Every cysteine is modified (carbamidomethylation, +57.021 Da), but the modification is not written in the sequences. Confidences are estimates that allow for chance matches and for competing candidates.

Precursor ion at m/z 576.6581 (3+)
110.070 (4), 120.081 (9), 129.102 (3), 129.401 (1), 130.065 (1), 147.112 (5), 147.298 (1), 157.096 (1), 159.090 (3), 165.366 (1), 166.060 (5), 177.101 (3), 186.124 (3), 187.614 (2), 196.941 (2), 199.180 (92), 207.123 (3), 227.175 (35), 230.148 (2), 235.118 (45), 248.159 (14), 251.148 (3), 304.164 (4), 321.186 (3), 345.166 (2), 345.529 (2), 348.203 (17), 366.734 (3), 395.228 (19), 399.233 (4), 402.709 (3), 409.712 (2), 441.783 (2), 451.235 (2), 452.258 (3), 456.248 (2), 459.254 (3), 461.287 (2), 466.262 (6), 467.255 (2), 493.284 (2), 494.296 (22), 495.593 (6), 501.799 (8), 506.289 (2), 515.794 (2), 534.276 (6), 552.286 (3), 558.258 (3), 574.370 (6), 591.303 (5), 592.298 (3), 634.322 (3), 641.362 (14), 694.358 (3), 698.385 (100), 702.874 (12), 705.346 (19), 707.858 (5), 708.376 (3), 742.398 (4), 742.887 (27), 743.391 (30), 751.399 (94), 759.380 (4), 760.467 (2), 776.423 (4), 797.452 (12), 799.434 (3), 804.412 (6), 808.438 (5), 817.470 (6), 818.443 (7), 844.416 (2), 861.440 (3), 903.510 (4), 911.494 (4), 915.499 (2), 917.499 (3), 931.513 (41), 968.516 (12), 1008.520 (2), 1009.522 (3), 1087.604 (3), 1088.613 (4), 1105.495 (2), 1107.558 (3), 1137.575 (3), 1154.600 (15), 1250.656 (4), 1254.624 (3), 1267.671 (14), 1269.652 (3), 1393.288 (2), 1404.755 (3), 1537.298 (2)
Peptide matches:
1. LLPHIWGNVGFVFTK - almost certain
Elemental formula: C86H126N20O18
Calculated mass: 1726.9559 Da
Error: -2.0 ppm
Backbone bonds with an ion: 13 of 14
Observed mass: 1726.952 Da
Order not fixed by the main ion series: none
Assignments: {"y1": 147.112, "y2": 248.159, "y3": 395.228, "y4": 494.296, "y5": 641.362, "y5++": 321.186, "y6": 698.385, "y7": 797.452, "y7++": 399.233, "y8": 911.494, "y8++": 456.248, "y9": 968.516, "y10": 1154.600, "y11": 1267.671, "y12++": 702.874, "y13++": 751.399, "b2": 227.175, "b4": 461.287, "b5": 574.370, "b7": 817.470, "b8": 931.513, "b8++": 466.262, "b9++": 515.794, "b10": 1087.604, "y1-H2O": 129.102, "y2-H2O": 230.148, "y10-NH3": 1137.575, "y11-NH3": 1250.656, "y12-NH3++": 694.358, "y13-H2O++": 742.398, "y13-NH3++": 742.887, "y14-NH3++": 799.434, "a2": 199.180, "int(VG)": 157.096, "int(PH-CO)": 207.123, "int(PH)": 235.118, "int(HI)": 251.148, "int(VGF)": 304.164, "int(LPH)": 348.203, "int(GFVF)": 451.235, "int(PHIWG)": 591.303, "int(PHIWGN)": 705.346, "imm(H)": 110.070, "imm(F)": 120.081, "imm(W)": 159.090, "y13-NH3++ M+1": 743.391, "b10 M+1": 1088.613}

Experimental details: Sample conditions: run type: standard. The technique used to fragment the peptides was HCD. The sample consists of synthetic peptides.